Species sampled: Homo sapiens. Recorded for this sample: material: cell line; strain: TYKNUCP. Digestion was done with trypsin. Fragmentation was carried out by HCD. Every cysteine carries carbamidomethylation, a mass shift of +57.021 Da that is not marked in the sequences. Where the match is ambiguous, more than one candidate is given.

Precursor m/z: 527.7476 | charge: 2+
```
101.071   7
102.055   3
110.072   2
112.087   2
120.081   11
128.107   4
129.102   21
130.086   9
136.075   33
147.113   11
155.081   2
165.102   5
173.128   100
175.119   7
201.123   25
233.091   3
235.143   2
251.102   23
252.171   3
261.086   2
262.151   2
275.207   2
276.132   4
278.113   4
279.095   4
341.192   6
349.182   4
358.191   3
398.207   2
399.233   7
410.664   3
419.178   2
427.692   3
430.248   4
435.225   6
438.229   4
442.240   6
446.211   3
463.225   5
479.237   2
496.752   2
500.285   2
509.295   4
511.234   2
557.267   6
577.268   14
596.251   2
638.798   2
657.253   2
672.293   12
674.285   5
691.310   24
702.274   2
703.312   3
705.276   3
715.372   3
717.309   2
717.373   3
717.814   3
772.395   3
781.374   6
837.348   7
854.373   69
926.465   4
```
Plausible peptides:
  TVYNNNSSR, 99%
PTMs: none; Formula: C42H67N15O17; Calculated monoisotopic mass: 1053.4839 Da; Protein: Unconventional myosin-X (MYO10, Q9HD67); Organism: Homo sapiens; Observed mass: 1053.481 Da
Fragment ions: 112.09 -> R-NH3 immonium, 136.08 -> Y immonium, 173.13 -> a2, 175.12 -> y1, 201.12 -> b2, 262.15 -> y2, 278.11 -> internal-YN, 349.18 -> y3, 419.18 -> y7-NH3²⁺, 427.69 -> y7²⁺, 463.23 -> y4, 577.27 -> y5, 674.29 -> y6-NH3, 691.31 -> y6, 837.35 -> y7-NH3, 854.37 -> y7